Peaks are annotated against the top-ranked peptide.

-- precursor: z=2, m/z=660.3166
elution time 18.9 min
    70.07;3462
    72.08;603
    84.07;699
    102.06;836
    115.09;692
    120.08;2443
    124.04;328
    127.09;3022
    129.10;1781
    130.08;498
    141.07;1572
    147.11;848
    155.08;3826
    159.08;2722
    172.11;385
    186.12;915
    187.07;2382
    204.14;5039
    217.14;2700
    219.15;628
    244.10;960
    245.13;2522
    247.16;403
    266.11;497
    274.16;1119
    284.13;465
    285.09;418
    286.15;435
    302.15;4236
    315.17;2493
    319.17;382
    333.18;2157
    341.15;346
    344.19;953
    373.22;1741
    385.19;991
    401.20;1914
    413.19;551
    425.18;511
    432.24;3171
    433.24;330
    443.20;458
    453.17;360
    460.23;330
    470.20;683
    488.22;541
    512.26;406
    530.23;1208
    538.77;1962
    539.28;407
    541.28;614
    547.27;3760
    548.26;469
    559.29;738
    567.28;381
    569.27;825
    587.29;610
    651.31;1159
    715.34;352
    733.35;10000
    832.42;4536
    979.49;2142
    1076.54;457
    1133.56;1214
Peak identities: 70.07 imm P | 72.08 imm V | 102.06 imm E | 120.08 imm F | 127.09 internal GP-CO | 129.10 y1-H2O | 130.08 y1-NH3 | 147.11 y1 | 155.08 internal GP | 159.08 a2 | 186.12 y2-H2O | 187.07 b2 | 204.14 y2 | 217.14 internal PF-CO | 244.10 b3 | 245.13 internal PF | 302.15 internal GPF | 315.17 y3-H2O | 333.18 y3 | 341.15 b4 | 344.19 internal PFV | 432.24 y4 | 433.24 y4 isotope | 470.20 b5-H2O | 488.22 b5 | 530.23 y5-NH3 | 538.77 y9++ | 539.28 y9++ isotope | 547.27 y5 | 559.29 a6 | 567.28 y10++ | 569.27 b6-H2O | 587.29 b6 | 651.31 precursor-H2O++ | 715.34 y6-H2O | 733.35 y6 | 832.42 y7 | 979.49 y8 | 1076.54 y9 | 1133.56 y10
Matches:
1. GEGPFVWDVEGK: 0.99
Modifications: none | Elemental formula: C61H86N14O19 | Explained intensity: 83% | From protein: Ornithine aminotransferase, mitochondrial (410582, A0A7M7IW91) | Taxon: Apis mellifera | Precursor neutral mass: 1318.619 Da | Order not shown by the fragments: G1-E2

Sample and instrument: Material from Apis mellifera was analysed. Sample details: material: sperm; time: adult male, 2-3 weeks after emergence; method: MudPIT, strong cation exchange then C18, Agilent QTOF. Digestion enzyme: trypsin.